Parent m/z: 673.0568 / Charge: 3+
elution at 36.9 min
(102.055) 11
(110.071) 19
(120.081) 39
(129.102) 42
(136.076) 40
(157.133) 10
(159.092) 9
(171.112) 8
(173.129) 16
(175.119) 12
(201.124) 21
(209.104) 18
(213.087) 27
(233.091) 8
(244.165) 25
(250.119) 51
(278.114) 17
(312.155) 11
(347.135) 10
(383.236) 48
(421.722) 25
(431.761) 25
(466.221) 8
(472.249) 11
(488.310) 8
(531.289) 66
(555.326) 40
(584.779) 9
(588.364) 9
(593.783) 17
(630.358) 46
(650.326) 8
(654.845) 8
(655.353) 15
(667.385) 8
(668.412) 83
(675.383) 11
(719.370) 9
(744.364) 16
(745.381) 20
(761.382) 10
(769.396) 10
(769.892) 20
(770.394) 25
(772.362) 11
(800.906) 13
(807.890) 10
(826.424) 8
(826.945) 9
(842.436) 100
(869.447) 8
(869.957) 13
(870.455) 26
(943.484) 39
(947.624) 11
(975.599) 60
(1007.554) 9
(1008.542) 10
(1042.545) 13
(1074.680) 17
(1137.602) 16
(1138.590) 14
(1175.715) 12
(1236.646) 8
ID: RLGIDLPPLVTPDVPGTTR, probability 99%
Calculated monoisotopic mass: 2016.1368 Da; Error: +5.8 ppm; Backbone bonds with an ion: 11 of 18; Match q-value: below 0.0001; Precursor neutral mass: 2016.149 Da; Residues whose order the peaks leave open: R1-D5, P15-T18
Assigned peaks: 171.112 = int. LG, 173.129 = int. VT-CO, 175.119 = y1, 201.124 = int. VT, 213.087 = int. PD, 312.155 = int. PDV, 383.236 = b7 2+, 421.722 = y8 2+, 431.761 = b8 2+, 472.249 = y9 2+, 531.289 = y5, 555.326 = b5, 588.364 = b11 2+, 630.358 = y6, 667.385 = prec-NH3 3+, 668.412 = b6, 675.383 = y13 2+, 745.381 = y7, 842.436 = y8, 943.484 = y9, 975.599 = b9, 1042.545 = y10, 1175.715 = b11

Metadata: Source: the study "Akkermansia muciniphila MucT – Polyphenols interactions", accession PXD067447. Sample source (organism): Akkermansia muciniphila ATCC BAA-835. The sample: strain: MucT (ATCC BAA-835); material: cells; medium: basal medium; treatment: vehicle control; time: 12 h. Protein cleavage by trypsin. The measurements used Orbitrap Exploris 480 as the mass spectrometer and HCD for fragmentation.